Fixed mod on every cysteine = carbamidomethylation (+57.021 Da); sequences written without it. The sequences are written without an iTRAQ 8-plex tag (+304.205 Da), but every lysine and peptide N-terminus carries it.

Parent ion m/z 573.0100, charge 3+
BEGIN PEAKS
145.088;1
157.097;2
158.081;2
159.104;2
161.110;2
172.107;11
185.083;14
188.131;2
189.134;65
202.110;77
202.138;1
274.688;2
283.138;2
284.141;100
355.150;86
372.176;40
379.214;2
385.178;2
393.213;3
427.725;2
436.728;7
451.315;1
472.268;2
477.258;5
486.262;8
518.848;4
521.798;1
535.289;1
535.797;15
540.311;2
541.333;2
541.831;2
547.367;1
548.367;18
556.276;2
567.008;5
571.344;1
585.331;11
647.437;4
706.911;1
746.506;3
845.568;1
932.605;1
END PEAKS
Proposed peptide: ATNGHSVVVPK, 99%
Modifications: only the fixed ones | Elemental formula: C62[13C]14H129N21[15N]2O21 | Precursor mass error: -3.6 ppm | Share of listed intensity explained: 17% | Bond coverage: 6 of 10 | Protein match: Coronin (PTTT1_LOCUS38419, A0A8J9SC02) | Residues: 386-396 | Taxon: Phaeodactylum tricornutum | Neutral mass: 1716.008 Da | Residues the ladder does not order: A1-H5
Assignments:
451.315  y1+
548.367  y2+
274.688  y2++
647.437  y3+
746.506  y4+
845.568  y5+
932.605  y6+
393.213  b5++
436.728  b6++
486.262  b7++
535.797  b8++
585.331  b9++
427.725  b6-H2O++
477.258  b7-H2O++
567.008  parent-H2O+++

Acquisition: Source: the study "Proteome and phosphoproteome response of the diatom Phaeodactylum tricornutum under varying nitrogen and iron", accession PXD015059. The biological material was derived from Phaeodactylum tricornutum. Sample conditions: material: cells. The peptides come from proteins digested with trypsin. Analysis was carried out on LTQ Orbitrap Velos.